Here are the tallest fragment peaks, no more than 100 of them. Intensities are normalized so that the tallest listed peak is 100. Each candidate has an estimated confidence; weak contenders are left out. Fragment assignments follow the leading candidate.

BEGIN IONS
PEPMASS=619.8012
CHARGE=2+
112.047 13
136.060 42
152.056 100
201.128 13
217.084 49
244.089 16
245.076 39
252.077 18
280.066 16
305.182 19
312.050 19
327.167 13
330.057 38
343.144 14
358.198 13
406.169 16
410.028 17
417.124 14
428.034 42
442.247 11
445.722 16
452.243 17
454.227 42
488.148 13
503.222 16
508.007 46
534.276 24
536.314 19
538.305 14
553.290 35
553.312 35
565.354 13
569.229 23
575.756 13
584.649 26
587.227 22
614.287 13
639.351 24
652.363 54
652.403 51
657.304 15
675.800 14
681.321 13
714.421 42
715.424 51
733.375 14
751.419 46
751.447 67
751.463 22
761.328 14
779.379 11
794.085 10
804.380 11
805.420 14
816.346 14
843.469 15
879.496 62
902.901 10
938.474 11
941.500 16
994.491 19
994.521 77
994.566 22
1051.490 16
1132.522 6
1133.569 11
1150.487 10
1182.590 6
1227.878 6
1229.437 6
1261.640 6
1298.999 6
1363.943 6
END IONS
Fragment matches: 217.084 [a2], 245.076 [b2], 305.182 [y3], 417.124 [b4], 452.243 [y4], 553.290 [y5], 569.229 [b6-18], 587.227 [b6], 652.363 [y6], 751.447 [y7], 879.496 [y9], 994.521 [y10]
Assignment: DEDGAVVTFTGK
Probability correct: 0.99
Modified residues: none; Formula: C53H83N13O21; Calculated monoisotopic mass: 1237.5826 Da; Precursor error: +4.2 ppm; Bond coverage: 8 of 11; Source protein: Molybdopterin synthase catalytic subunit (moaE, P30749); Residues: 26-37; Taxon: Escherichia coli; Residues the ladder does not order: D1-E2, T10-K12

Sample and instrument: Organism(s): Escherichia coli. Sample details: extract: phosphopeptide enrichment. Protein cleavage by trypsin. MS instrument: TripleTOF 5600.